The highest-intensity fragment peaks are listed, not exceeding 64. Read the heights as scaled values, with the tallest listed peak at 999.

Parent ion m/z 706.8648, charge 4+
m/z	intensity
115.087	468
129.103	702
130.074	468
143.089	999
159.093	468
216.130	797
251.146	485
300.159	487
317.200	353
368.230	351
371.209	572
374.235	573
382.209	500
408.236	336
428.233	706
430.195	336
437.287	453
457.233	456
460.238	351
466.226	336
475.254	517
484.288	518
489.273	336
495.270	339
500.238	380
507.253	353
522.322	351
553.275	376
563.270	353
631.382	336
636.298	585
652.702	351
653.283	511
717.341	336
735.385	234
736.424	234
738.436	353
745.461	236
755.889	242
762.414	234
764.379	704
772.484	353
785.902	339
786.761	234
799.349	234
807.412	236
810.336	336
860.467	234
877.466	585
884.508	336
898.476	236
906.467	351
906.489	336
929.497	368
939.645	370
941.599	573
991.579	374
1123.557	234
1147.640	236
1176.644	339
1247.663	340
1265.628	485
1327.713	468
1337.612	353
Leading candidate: AAELLEEHREEIVEWLIKESGSTR (tentative, 60%)
Neutral mass: 2823.430 Da
Matched peaks:
115.087 a2
130.074 y2-NH3++
159.093 immonium W
507.253 y5
636.298 y6
764.379 y7
877.466 y8
1176.644 y10

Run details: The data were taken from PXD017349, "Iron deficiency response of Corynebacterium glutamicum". Organism: Corynebacterium glutamicum ATCC 13032. Experimental condition: strain: ATCC 13032; genotype: wild type; material: cells; medium: glucose minimal medium; time: late exponential phase; treatment: regular iron; dose: 36 µM iron. Enzymatic digestion was performed using trypsin. Source instrument: TripleTOF 6600.